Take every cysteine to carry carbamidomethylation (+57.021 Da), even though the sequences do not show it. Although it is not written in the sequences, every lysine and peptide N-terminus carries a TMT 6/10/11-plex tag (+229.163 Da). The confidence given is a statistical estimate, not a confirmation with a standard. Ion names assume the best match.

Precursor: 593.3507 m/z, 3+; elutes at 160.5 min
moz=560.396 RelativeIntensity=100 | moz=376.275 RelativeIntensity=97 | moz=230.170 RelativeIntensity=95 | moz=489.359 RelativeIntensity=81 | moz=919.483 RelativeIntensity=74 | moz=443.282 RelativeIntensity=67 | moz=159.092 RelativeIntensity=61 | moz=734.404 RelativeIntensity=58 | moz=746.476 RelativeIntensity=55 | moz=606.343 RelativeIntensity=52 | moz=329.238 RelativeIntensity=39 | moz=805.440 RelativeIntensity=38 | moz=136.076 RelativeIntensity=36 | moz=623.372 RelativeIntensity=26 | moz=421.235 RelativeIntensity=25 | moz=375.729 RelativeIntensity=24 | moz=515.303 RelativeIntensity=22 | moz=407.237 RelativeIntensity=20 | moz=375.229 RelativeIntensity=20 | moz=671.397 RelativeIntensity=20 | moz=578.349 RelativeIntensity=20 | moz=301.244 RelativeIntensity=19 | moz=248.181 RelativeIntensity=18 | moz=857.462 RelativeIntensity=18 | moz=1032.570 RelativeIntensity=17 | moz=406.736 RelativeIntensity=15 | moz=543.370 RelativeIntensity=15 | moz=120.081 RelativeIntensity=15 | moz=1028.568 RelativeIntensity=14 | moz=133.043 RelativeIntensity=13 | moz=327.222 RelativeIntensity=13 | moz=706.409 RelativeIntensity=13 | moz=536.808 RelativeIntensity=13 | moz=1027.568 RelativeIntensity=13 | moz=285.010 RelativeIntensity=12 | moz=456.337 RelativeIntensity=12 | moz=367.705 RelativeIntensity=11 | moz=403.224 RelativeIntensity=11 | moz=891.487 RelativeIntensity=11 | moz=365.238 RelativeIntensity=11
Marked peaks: immonium Y (136.076), immonium W (159.092), cleaved tag (230.170), a1 (301.244), b1 (329.238), y1 (376.275), b2 (443.282), y2 (489.359), y3-NH3 (543.370), y3 (560.396), a3 (578.349), b3 (606.343), a4 (706.409), b4 (734.404), y4 (746.476), b5 (805.440), a6 (891.487), b6 (919.483), b7 (1032.570)
Best match: VNYQANIWALK
Reliability: very strong, 99%
PTMs: only the fixed ones | Error: +0.6 ppm | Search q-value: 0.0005 | Source protein: S-methyl-5'-thioadenosine phosphorylase (MTAP, Q13126) | Measured neutral mass: 1777.030 Da | Stretches of unproven order: none

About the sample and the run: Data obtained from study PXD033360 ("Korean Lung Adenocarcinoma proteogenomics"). The sample was taken from Homo sapiens. Conditions of this sample: material: lung tissue; clinical group: never-smoker lung adenocarcinoma without EGFR or ALK alteration; extract: tryptic peptides, high-pH reversed-phase fraction, global proteome; fraction: 23. The proteins underwent trypsin digestion. Setup: Q Exactive, HCD.